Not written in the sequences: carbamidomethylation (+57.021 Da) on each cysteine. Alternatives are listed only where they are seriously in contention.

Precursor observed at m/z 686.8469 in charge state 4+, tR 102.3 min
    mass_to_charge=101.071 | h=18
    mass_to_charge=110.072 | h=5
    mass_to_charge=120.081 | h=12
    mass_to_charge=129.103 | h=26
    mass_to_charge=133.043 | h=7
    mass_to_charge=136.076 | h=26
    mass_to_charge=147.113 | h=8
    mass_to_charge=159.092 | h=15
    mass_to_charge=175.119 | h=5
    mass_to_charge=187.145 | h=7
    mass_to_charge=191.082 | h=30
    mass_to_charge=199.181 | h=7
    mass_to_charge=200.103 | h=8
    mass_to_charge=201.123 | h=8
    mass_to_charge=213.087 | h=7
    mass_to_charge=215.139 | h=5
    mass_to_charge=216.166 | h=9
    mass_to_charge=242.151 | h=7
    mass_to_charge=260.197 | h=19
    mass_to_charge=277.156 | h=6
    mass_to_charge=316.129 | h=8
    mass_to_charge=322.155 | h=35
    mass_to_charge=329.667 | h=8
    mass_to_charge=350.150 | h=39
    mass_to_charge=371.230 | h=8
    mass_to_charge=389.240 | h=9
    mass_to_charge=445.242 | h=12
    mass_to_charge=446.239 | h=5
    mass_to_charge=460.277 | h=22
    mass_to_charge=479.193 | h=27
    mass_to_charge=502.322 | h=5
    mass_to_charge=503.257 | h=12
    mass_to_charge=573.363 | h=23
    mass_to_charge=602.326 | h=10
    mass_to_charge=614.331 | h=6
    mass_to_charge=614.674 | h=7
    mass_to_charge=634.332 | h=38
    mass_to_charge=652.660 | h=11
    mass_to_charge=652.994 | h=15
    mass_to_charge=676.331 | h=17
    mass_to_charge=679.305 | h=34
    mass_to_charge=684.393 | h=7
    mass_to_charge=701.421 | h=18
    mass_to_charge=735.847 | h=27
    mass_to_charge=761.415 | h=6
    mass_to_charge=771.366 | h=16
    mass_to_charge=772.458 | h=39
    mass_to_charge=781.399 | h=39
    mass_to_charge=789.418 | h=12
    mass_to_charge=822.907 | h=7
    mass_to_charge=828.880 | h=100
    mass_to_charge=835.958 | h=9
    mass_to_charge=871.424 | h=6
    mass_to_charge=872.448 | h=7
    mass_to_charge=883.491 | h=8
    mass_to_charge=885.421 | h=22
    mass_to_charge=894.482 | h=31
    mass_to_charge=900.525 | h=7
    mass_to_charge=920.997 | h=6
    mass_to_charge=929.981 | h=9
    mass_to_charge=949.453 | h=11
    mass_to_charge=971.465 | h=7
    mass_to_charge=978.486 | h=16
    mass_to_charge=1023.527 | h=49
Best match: KPTTTM(ox)IPDVDCLLWAIGRDPNSK (0.90)
Chemical formula: C119H194N32O38S2
Calculated monoisotopic mass: 2743.3673 Da
Precursor mass error: -3.2 ppm
Explained intensity: 23%
Backbone bonds with an ion: 6 of 23
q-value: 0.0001
From protein: Glutathione reductase, mitochondrial (Gsr, P47791)
Location: 295-318
Order not shown by the fragments: K1-M6, P8-D9, D11-D20, P21-S23
Peak assignments:
129.103: y1-18
133.043: imm(C(cam))
147.113: y1
159.092: imm(W)
329.667: b6-18^2
445.242: y4
652.660: y17^3
652.994: y17^3+i
676.331: b6
679.305: b12-18^2
735.847: b13-18^2
789.418: b7
822.907: y14^2
872.448: y15^2
885.421: b15-18^2
978.486: y17^2
Probable second peptide in the scan: YWEIFPNTFR, 2+, precursor 686.84. Ions: y1 175.119, b2 350.150, b3 479.193, y5 634.332, y6 781.399, y7 894.482, y8 1023.527

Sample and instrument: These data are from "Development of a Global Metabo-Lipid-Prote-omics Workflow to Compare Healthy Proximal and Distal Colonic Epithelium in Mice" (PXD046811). Sampled organism(s): Mus musculus. Sample conditions: genotype: wild type; health: healthy. The proteins underwent trypsin digestion. Fragmentation: HCD; instrument: Q Exactive HF-X.